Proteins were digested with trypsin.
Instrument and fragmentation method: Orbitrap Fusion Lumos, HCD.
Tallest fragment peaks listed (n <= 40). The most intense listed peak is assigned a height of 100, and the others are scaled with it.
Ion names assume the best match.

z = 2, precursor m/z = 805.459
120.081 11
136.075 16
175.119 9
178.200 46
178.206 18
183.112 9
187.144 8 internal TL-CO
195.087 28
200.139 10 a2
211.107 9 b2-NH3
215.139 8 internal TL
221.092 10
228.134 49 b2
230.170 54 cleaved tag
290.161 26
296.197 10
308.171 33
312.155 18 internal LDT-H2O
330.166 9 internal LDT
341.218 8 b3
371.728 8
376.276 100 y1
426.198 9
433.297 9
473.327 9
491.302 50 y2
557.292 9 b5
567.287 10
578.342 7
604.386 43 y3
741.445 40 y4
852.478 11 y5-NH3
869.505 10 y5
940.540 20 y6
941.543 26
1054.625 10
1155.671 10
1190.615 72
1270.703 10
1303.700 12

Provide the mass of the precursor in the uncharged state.
The m/z less the proton mass (1.00728), all multiplied by 2, is 1608.903 Da.

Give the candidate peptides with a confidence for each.
LNLDTLAQHLDK[+229.1629], probability 99%

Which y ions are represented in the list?
y1, y2, y3, y4, y5 and y6.

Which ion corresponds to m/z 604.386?
The identity of the m/z 604.386 peak is y3: the last 3 residues (LDK), charge 1+.